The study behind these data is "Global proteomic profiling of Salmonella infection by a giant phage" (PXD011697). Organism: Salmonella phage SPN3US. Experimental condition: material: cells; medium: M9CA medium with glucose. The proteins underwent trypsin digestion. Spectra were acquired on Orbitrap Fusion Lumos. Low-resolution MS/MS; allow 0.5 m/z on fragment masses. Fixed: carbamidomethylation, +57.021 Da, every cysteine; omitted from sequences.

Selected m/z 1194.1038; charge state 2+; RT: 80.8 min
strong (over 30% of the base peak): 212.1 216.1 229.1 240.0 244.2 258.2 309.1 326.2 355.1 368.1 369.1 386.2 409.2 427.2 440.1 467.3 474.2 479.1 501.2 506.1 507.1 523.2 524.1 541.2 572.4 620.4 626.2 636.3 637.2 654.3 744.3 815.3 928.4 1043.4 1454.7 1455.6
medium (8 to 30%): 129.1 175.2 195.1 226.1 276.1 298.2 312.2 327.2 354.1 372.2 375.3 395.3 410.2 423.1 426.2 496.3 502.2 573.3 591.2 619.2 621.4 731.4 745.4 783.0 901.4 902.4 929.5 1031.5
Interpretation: EQQVSFSQPYYEGLSAVVVTR (confidence 0.90)
Modifications: none
Formula: C107H163N27O35
Calculated mass: 2386.1805 Da
Precursor error: +5.3 ppm
Cleavages seen: 10 of 20
Neutral mass: 2386.193 Da
Order taken from the database: E1-Q2, V4-S5, F6-P9, Y10-E12, G13-L14, S15-V17
Identified fragments:
y1 175.2
y2 276.1
y3 375.3
y4 474.2
y7 731.4
y9 901.4
b2 258.2
b3 386.2
b5 572.4
b9 1031.5
b2-H2O 240.0
b3-H2O 368.1
b4-H2O 467.3